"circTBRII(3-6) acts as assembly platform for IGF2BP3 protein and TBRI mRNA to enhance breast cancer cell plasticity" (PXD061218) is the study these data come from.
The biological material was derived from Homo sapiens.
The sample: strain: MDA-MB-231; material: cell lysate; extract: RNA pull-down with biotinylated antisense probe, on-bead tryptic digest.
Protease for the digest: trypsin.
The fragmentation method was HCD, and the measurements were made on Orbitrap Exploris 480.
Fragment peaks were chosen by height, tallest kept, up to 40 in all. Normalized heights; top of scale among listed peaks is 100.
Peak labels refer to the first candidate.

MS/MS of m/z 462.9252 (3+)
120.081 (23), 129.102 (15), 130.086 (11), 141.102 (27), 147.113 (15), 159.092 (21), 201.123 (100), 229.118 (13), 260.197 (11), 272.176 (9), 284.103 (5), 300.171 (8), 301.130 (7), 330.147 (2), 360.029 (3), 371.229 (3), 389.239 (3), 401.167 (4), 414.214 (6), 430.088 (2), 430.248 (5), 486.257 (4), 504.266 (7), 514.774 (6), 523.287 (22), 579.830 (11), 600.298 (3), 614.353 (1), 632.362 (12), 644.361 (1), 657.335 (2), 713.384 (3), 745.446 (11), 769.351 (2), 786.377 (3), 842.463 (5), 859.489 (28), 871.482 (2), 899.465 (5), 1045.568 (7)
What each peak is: y1 (147.113), y2 (260.197), y3 (389.239), y4 (504.266), y5 (632.362), y6 (745.446), y7 (859.489), y7(2+) (430.248), y8 (1045.568), y8(2+) (523.287), y9(2+) (579.830), b2 (229.118), y1-H2O (129.102), y1-NH3 (130.086), y3-H2O (371.229), y4-H2O (486.257), y5-H2O (614.353), y7-NH3 (842.463), y8-NH3(2+) (514.774), a2 (201.123), int. IW-CO (272.176), int. IW (300.171), int. WN (301.130), int. IWN (414.214), immonium W (159.092)
Top candidate: DLIWNIKDELK
Match confidence: almost certain
Molecular formula: C64H103N15O19 | Calculated monoisotopic mass: 1385.7555 Da | Precursor error: -1.2 ppm | Share of listed intensity explained: 80% | Bond coverage: 9 of 10 | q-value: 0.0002 | Protein: Poly [ADP-ribose] polymerase 1 (PARP1, P09874) | Organism: Homo sapiens | Observed mass: 1385.754 Da | Termini: one end was not made by the enzyme | Stretches of unproven order: D1-L2